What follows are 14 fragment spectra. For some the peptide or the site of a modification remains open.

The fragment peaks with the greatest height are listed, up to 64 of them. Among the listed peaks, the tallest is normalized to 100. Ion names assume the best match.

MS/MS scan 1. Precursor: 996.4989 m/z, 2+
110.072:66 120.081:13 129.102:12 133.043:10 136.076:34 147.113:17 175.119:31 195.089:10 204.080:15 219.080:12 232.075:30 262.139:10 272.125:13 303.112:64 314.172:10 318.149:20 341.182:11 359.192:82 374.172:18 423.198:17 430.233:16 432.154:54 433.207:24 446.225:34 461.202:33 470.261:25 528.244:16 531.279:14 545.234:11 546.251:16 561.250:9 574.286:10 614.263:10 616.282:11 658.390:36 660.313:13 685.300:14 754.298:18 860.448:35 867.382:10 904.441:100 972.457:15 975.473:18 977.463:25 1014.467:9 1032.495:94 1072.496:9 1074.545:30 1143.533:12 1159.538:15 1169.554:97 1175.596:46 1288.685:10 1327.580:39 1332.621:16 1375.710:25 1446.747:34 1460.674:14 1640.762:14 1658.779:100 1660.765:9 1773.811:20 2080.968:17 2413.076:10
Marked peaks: y1 +K = 147.11; y2 +D = 262.14; y3 +P = 359.19; y4 +A = 430.23; y5 +T = 531.28; y6 +E = 660.31; y8 +PF = 904.44; y10 +GI = 1074.55; y11 +T = 1175.60; y12 +I = 1288.69; y13 +S = 1375.71; y14 +A = 1446.75; b2 +C[+57.0215]A = 232.08; b3 +A = 303.11; b4 +E = 432.15; b5 +I = 545.23; b6 +A = 616.28; y1-H2O = 129.10; y3-H2O = 341.18; b7-H2O = 685.30; a1 = 133.04; a2 = 204.08; internal AAE = 272.13; internal AEI = 314.17; internal PFE = 374.17; imm F = 120.08
Proposed sequence: C[+57.0215]AAEIASITGIPFETAPDK picked at isotope +1 - 99%
Intensity explained: 41%
Cleavages seen: 15 of 18
Observed mass: 1990.983 Da (M+1 peak)

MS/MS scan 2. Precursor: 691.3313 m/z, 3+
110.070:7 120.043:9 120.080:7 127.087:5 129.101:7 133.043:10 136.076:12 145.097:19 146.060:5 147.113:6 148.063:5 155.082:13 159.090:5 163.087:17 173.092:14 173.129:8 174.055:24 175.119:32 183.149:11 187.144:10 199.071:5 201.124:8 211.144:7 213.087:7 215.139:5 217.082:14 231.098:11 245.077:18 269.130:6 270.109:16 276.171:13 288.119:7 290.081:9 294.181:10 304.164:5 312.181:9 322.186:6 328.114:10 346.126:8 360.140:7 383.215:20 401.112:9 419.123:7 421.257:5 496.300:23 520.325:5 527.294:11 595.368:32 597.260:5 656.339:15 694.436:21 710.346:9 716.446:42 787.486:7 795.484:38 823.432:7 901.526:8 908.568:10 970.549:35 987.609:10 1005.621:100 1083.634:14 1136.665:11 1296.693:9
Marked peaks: y1 +R = 175.12; y2 +H = 312.18; y3 +A = 383.22; y4 +L = 496.30; y5 +V = 595.37; y6 +V = 694.44; y7 +T = 795.48; y8 +L = 908.57; y9 +P = 1005.62; y10 +M = 1136.67; y11 +C[+57.0215] = 1296.69; b2 +AT = 173.09; b3 +D = 288.12; y9-H2O = 987.61; b2-H2O = 155.08; b3-H2O = 270.11; a2 = 145.10; internal TV-CO = 173.13; internal PL-CO = 183.15; internal LT-CO = 187.14; internal TD-H2O = 199.07; internal TV = 201.12; internal PL = 211.14; internal ET-H2O = 213.09; internal LT = 215.14; internal TD = 217.08; internal ET = 231.10; internal DE = 245.08; internal EC[+57.0215] = 290.08; internal LAH = 322.19; internal TDE-H2O = 328.11; internal TDE = 346.13; internal ETE = 360.14; internal EEC[+57.0215]-H2O = 401.11; internal EEC[+57.0215] = 419.12; internal VLAH = 421.26; imm H = 110.07; imm C(cam) = 133.04
Proposed sequence: ATDETEEC[+57.0215]MPLTVVLAHR - 99%
Precursor mass error: +0.3 ppm
Intensity explained: 66%
Cleavages seen: 13 of 17
Observed mass: 2070.972 Da

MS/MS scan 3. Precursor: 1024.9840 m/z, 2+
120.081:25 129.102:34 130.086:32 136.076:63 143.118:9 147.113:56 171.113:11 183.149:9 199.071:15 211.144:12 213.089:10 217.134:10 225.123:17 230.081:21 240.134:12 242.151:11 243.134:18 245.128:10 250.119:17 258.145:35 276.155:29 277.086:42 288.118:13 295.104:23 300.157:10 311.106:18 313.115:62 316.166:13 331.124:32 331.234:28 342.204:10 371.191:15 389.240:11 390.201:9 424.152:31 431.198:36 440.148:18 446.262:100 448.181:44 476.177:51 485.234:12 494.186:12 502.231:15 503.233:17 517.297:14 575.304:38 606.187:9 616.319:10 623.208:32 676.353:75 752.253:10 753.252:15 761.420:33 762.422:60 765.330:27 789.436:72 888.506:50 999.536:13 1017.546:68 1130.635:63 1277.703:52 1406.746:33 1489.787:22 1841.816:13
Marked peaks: y1 +K = 147.11; y2 +E = 276.16; y3 +L = 389.24; y4 +G = 446.26; y5 +E = 575.30; y6 +T = 676.35; y7 +L = 789.44; y8 +V = 888.51; y9 +E = 1017.55; y10 +L = 1130.64; y11 +F = 1277.70; y12 +E = 1406.75; b3 +ESN = 331.12; b4 +Y = 494.19; y1-H2O = 129.10; y1-NH3 = 130.09; y2-H2O = 258.15; y9-H2O = 999.54; y13-CH4SO = 1489.79; b2-H2O = 199.07; b3-H2O = 313.12; b4-H2O = 476.18; b5-H2O = 623.21; b6-H2O = 752.25; internal GL-CO = 143.12; internal GL = 171.11; internal LE-H2O = 225.12; internal LE = 243.13; internal M[+15.9949]E = 277.09; internal TEG = 288.12; internal EGL = 300.16; internal YM[+15.9949] = 311.11; internal LEV = 342.20; internal EFL = 390.20; internal M[+15.9949]EF = 424.15; internal YM[+15.9949]E = 440.15; imm F = 120.08; imm Y = 136.08; b6-H2O M+1 = 753.25
Proposed sequence: ESNYM[+15.9949]EFLEVLTEGLEK picked at isotope +2 - 99%
Intensity explained: 73%
Cleavages seen: 14 of 16
Observed mass: 2047.953 Da (M+2 peak)

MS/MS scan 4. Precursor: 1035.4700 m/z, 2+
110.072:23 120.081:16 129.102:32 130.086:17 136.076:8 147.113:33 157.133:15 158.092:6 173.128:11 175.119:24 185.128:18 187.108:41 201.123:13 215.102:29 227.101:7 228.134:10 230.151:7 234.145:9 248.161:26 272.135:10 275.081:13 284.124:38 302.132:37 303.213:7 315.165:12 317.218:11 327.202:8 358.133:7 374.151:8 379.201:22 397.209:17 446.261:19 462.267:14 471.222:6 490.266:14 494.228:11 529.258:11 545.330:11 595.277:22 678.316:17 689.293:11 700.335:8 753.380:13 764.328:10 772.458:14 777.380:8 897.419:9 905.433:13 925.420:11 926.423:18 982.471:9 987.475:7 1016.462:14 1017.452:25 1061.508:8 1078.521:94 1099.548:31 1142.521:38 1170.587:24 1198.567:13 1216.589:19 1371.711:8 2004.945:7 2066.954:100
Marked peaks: y1 +K = 147.11; y2 +T = 248.16; y3 +M = 379.20; y4 +D = 494.23; y5 +T = 595.28; y10 = 1142.52; b2 +DV = 215.10; b3 +S = 302.13; b5 +IN = 529.26; b6 +C[+57.0215] = 689.29; b8 +VH = 925.42; y1-H2O = 129.10; y1-NH3 = 130.09; y2-H2O = 230.15; y6-CH4SO = 678.32; y7-CH4SO = 777.38; y10-CH4SO = 1078.52; b3-H2O = 284.12; b4-H2O = 397.21; a2 = 187.11; a8 = 897.42; internal SIN = 315.17; internal NC[+57.0215]V = 374.15; imm H = 110.07; imm F = 120.08; b8 M+1 = 926.42
Proposed sequence: DVSINC[+57.0215]VHPGFVM[+15.9949]TDMTK picked at isotope +3 - 65%; alternatively DVSINC[+57.0215]VHP[+15.9949]GFVMTDMTK picked at isotope +3 - 25%
The peaks do not settle the modification site.
Observed mass: 2068.925 Da (M+3 peak)

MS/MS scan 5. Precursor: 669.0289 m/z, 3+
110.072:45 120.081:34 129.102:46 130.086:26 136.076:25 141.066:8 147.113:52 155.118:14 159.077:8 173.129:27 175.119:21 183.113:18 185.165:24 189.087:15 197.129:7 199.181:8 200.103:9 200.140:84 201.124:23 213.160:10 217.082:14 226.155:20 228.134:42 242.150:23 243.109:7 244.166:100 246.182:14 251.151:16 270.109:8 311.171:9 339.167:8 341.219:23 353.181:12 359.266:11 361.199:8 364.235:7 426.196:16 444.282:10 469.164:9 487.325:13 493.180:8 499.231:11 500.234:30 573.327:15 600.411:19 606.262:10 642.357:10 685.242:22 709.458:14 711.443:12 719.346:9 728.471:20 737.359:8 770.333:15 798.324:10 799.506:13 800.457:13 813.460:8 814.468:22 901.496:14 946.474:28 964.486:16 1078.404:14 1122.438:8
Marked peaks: y1 +K = 147.11; y2 +P = 244.17; y4 +SI = 444.28; y5 +E = 573.33; y7 +NI = 800.46; b2 +NL = 228.13; b3 +I = 341.22; b9 = 964.49; y1-H2O = 129.10; y1-NH3 = 130.09; y2-H2O = 226.16; b9-H2O = 946.47; a2 = 200.14; internal IIH = 364.24; imm H = 110.07
Proposed sequence: NLIIHNN[+0.9840]GSIQNIESIPK - 75%; alternatively NLIIHN[+0.9840]NGSIQNIESIPK - 15%
The peaks do not settle the modification site.
Observed mass: 2004.065 Da

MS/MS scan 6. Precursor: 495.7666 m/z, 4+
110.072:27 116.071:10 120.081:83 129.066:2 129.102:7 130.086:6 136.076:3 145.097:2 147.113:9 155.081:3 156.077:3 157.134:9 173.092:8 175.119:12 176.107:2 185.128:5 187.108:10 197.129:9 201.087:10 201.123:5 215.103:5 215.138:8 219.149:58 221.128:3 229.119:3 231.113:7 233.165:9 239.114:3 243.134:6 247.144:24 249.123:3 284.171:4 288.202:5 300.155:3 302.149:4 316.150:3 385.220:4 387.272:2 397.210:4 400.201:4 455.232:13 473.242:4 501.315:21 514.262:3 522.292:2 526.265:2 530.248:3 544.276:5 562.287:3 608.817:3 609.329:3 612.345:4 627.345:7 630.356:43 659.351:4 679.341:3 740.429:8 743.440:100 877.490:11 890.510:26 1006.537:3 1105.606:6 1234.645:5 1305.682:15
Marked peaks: y1 +K = 147.11; y2 +H = 284.17; y3 +T = 385.22; y4 +E = 514.26; y5 +L = 627.35; y6 +L = 740.43; y7 +H = 877.49; y8 +E = 1006.54; y9 +V = 1105.61; y10 +E = 1234.65; y11 +A = 1305.68; b2 +EL = 243.13; b5 +FTA = 562.29; y1-H2O = 129.10; y1-NH3 = 130.09; y4-NH3(2+) = 249.12; y10-H2O(2+) = 608.82; b4-H2O = 473.24; b5-H2O = 544.28; a2 = 215.14; internal AEV = 300.16; imm H = 110.07; imm F = 120.08
Proposed sequence: ELFTAIAEVEHLLETHK - 99%
Precursor mass error: +0.5 ppm
Intensity explained: 34%
Cleavages seen: 13 of 16
Observed mass: 1979.037 Da

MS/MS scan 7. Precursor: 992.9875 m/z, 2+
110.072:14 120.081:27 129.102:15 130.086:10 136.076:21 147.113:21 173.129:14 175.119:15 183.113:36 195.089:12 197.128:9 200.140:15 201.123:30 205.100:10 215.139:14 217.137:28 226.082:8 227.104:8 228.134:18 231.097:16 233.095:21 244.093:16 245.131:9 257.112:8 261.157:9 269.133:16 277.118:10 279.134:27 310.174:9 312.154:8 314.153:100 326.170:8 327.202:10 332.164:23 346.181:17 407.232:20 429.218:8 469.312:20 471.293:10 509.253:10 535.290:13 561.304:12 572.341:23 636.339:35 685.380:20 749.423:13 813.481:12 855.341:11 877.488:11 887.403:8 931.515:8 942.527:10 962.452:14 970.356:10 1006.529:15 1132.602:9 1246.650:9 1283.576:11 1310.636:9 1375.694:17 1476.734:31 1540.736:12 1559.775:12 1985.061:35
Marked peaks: y1 +K = 147.11; y3 +M[+15.9949]L = 407.23; y4 +Q = 535.29; y5 +T = 636.34; y6 +L = 749.42; y7 +Q = 877.49; y8 +E = 1006.53; y10 +NW[+3.9949] = 1310.64; y12 +TE = 1540.74; b2 +VT = 201.12; b3 +M = 332.16; y1-H2O = 129.10; y1-NH3 = 130.09; y4-CH4SO = 471.29; y5-CH4SO = 572.34; y7-CH4SO = 813.48; y8-CH4SO = 942.53; y9-CH4SO = 1132.60; y10-CH4SO = 1246.65; y11-CH4SO = 1375.69; y12-CH4SO = 1476.73; b2-H2O = 183.11; b3-H2O = 314.15; a2 = 173.13; internal TMI = 346.18
Proposed sequence: VTMITENW[+3.9949]EQLTQM[+15.9949]LK - 90%
Precursor mass error: -2.1 ppm
Intensity explained: 49%
Cleavages seen: 11 of 15
Observed mass: 1983.960 Da

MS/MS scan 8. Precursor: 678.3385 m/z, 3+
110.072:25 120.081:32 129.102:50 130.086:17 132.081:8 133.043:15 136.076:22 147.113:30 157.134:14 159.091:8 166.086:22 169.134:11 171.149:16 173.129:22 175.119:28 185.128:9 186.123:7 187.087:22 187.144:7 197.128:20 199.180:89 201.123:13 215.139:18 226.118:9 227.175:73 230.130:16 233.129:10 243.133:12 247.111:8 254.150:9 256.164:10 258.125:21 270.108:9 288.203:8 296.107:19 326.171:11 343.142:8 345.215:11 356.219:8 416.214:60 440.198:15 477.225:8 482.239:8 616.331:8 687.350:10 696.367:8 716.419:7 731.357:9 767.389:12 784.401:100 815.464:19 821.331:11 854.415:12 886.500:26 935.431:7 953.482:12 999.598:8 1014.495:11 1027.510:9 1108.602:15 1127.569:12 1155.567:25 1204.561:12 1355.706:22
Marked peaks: y1 +K = 147.11; y4 +PGD = 416.21; y6 +TV = 616.33; y7 +N[+0.9840] = 731.36; y11 = 1204.56; b2 +IL = 227.18; b3 +E = 356.22; y1-H2O = 129.10; y1-NH3 = 130.09; b17-NH3(2+) = 935.43; a2 = 199.18; internal VPG = 254.15; internal PGD = 270.11; imm C(cam) = 133.04
Proposed sequence: ILELC[+57.0215]SIAC[+57.0215]NKN[+0.9840]TVPGDK - 85%; alternatively something unlisted - 15%
Precursor mass error: -1.6 ppm
Intensity explained: 33%
Cleavages seen: 7 of 17
Observed mass: 2031.994 Da

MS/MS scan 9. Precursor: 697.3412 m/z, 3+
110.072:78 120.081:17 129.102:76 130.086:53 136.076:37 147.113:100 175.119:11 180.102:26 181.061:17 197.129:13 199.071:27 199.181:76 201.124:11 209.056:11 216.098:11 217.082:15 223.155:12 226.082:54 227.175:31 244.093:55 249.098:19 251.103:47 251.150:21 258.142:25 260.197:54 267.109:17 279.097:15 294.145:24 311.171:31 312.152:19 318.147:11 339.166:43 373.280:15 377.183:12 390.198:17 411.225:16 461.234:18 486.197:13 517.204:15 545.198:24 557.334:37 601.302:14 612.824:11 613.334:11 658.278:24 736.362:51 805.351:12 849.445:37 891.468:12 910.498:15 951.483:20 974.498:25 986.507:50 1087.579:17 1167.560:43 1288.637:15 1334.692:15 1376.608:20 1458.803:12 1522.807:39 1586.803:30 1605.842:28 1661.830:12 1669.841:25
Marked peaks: y1 +K = 147.11; y2 +L = 260.20; y3 +I = 373.28; y10 = 1288.64; y13 +GLQ = 1586.80; b2 +EN = 244.09; y1-H2O = 129.10; y1-NH3 = 130.09; y14-CH4SO = 1669.84; b2-H2O = 226.08; b3-H2O = 339.17; b4-H2O = 486.20; a2 = 216.10; internal LM[+15.9949]G = 318.15; imm H = 110.07
Proposed sequence: ENLM[+15.9949]GLQHIM[+31.9898]NMQEILK - 20%; alternatively ENLM[+15.9949]GLQHIMNM[+31.9898]QEILK - 10%; alternatively ENLMGLQHIM[+31.9898]NM[+15.9949]QEILK - 10%; alternatively something unlisted - 60%
The peaks do not settle the modification site.
Observed mass: 2089.002 Da

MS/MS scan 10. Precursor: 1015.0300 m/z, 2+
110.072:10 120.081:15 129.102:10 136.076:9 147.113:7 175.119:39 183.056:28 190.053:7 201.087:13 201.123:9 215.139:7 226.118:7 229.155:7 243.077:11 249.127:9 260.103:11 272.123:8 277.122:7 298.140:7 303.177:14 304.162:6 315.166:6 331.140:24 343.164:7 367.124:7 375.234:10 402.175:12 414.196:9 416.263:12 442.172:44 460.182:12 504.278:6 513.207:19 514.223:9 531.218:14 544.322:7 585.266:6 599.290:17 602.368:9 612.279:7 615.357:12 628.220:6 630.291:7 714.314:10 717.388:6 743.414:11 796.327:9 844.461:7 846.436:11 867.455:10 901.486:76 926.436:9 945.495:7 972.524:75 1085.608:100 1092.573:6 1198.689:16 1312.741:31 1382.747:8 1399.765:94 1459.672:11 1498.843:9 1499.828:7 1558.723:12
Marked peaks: y1 +R = 175.12; y2 +Q = 303.18; y3 +I = 416.26; y4 +Q = 544.32; y5 +A = 615.36; y6 +Q = 743.41; y7 +T = 844.46; y8 +G = 901.49; y9 +A = 972.52; y10 +L = 1085.61; y11 +I = 1198.69; y12 +N = 1312.74; y13 +S = 1399.77; y14 +V = 1498.84; b2 +EA = 201.09; b3 +A = 272.12; y13-NH3 = 1382.75; internal SNI = 315.17
Proposed sequence: EAAWAVSNILAGTQAQIQR picked at isotope +2 - 85%; alternatively something unlisted - 15%
Intensity explained: 53%
Cleavages seen: 16 of 18
Protein's organism: Spodoptera frugiperda
Observed mass: 2028.045 Da (M+2 peak)

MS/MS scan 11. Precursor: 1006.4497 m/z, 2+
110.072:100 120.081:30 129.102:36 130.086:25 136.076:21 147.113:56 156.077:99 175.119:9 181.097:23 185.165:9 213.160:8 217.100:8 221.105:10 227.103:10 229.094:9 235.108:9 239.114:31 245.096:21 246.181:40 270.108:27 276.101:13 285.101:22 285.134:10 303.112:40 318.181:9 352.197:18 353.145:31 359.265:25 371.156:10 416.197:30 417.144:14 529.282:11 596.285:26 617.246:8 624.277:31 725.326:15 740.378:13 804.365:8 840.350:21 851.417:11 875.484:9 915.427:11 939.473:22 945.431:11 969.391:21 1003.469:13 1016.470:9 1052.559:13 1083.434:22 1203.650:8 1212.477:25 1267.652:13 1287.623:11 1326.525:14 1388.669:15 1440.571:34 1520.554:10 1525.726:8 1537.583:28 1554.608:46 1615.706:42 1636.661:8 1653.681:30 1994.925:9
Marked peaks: y1 +H = 156.08; y8 = 1003.47; b2 +MP[+15.9949] = 245.10; b4 +GD = 417.14; a2 = 217.10; imm H = 110.07; imm Y = 136.08
Proposed sequence: MP[+15.9949]GDTYSQLAQM[+31.9898]QILMH - 15%; alternatively MPGDTYSQLAQM[+31.9898]QILM[+15.9949]H - 10%; alternatively M[+15.9949]PGDTYSQLAQM[+31.9898]QILMH - 10%; alternatively M[+15.9949]PGDTYSQLAQMQILM[+31.9898]H - 5%; alternatively something unlisted - 60%
The peaks do not settle the modification site.
Observed mass: 2010.885 Da

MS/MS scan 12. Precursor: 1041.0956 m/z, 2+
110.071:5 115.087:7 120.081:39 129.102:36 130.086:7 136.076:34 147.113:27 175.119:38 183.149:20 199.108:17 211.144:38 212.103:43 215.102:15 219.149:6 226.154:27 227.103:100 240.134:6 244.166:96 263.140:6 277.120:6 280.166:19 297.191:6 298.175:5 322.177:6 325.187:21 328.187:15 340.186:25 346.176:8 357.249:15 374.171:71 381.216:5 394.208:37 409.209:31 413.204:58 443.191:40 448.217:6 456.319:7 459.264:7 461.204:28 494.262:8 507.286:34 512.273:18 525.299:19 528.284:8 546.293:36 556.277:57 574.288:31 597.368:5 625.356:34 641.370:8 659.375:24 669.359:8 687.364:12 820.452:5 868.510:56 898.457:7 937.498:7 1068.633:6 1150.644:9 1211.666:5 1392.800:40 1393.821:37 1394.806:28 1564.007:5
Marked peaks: y1 +K = 147.11; y2 +P = 244.17; y3 +L = 357.25; y4 +V = 456.32; y8 = 868.51; y10 +SL = 1068.63; y13 +PNI = 1392.80; b2 +IP = 211.14; b3 +E = 340.19; b5 +FS = 574.29; b6 +L = 687.36; b8 +PN = 898.46; b11 +ISL = 1211.67; y1-H2O = 129.10; y1-NH3 = 130.09; y2-H2O = 226.15; b3-H2O = 322.18; b5-H2O = 556.28; b6-H2O = 669.36; a2 = 183.15; a5 = 546.29; a6 = 659.38; internal SLP-H2O = 280.17; internal SLP = 298.18; internal LPN = 325.19; internal LDV = 328.19; internal PEF = 374.17; internal PSLD = 413.20; internal PEFS = 461.20; internal PSLDV = 512.27; internal PNISL = 525.30; internal PSLDVL = 625.36; imm F = 120.08
Proposed sequence: IPEFSLPNISLPSLDVLPK picked at isotope +2 - 99%
Intensity explained: 61%
Cleavages seen: 11 of 18
Protein's organism: Spodoptera frugiperda
Observed mass: 2080.177 Da (M+2 peak)

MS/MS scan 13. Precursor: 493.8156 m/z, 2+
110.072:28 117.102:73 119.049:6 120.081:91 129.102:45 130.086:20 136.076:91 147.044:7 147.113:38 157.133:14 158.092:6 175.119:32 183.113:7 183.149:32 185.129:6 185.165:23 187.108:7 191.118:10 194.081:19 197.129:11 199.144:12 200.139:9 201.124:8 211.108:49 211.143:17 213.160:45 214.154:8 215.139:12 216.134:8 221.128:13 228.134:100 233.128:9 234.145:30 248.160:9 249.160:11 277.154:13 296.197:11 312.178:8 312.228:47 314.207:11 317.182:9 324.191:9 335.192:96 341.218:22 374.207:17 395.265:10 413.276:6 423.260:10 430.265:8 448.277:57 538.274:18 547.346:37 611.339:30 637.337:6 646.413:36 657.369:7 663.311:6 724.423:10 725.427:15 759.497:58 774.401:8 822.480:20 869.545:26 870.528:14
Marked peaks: y1 +K = 147.11; y2 +S = 234.15; y3 +T = 335.19; y4 +I = 448.28; y5 +V = 547.35; y6 +V = 646.41; y7 +L = 759.50; b2 +VQ = 228.13; b3 +L = 341.22; y1-H2O = 129.10; y1-NH3 = 130.09; y2-H2O = 216.13; y3-H2O = 317.18; y4-H2O = 430.27; y8-H2O = 869.55; y8-NH3 = 870.53; b2-NH3 = 211.11; b3-NH3 = 324.19; b4-NH3 = 423.26; a2 = 200.14; internal LV-CO = 185.17; internal IT-H2O = 197.13; internal VV = 199.14; internal LV = 213.16; internal IT = 215.14; internal VIT-H2O = 296.20; internal LVV = 312.23; internal VIT = 314.21; internal VVIT = 413.28
Proposed sequence: VQLVVITSK - 99%
Precursor mass error: -0.5 ppm
Intensity explained: 56%
Cleavages seen: 7 of 8
Observed mass: 985.617 Da

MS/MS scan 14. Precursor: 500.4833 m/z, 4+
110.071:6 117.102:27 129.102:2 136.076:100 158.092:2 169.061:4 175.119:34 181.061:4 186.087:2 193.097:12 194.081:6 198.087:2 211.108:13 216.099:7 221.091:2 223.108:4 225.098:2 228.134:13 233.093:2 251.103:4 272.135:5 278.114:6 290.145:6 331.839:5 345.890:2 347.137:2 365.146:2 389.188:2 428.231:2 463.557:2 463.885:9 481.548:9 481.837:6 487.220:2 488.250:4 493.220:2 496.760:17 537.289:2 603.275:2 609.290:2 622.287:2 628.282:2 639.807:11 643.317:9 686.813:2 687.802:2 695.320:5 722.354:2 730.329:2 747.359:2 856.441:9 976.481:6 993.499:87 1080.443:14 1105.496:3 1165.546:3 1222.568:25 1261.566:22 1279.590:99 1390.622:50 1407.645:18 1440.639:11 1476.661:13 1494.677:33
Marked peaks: y1 +R = 175.12; y2 +N[+0.9840] = 290.15; y5 +PQQ = 643.32; y7 +GR = 856.44; y8 +H = 993.50; y8(3+) = 331.84; y10 +GD = 1165.55; y10(3+) = 389.19; y11 +G = 1222.57; y12 +G = 1279.59; y13 +Q = 1407.65; y14 +S = 1494.68; b2 +VQ = 228.13; y1-NH3 = 158.09; y2-H2O = 272.14; y8-NH3 = 976.48; y11-NH3(2+) = 603.28; y13-NH3 = 1390.62; y13-H2O(2+) = 695.32; y14-H2O = 1476.66; b2-NH3 = 211.11; internal QG = 186.09; internal GY-CO = 193.10; internal SQ-H2O = 198.09; internal SQ = 216.10; internal GY = 221.09; internal YS-CO = 223.11; internal YS-H2O = 233.09; internal YS = 251.10; internal GGY = 278.11; internal GGYS = 365.15; imm H = 110.07; imm Y = 136.08
Proposed sequence: VQGGYSQGGGDHGRPQQN[+0.9840]R - 95%
Precursor mass error: -0.6 ppm
Intensity explained: 77%
Cleavages seen: 11 of 18
Protein's organism: Spodoptera frugiperda
Observed mass: 1997.904 Da

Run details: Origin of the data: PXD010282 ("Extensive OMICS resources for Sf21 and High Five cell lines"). The study's record names Spodoptera frugiperda and Trichoplusia ni. The digest was prepared with trypsin. Processing: isotope clusters collapsed and converted to charge 1; other peaks left as measured.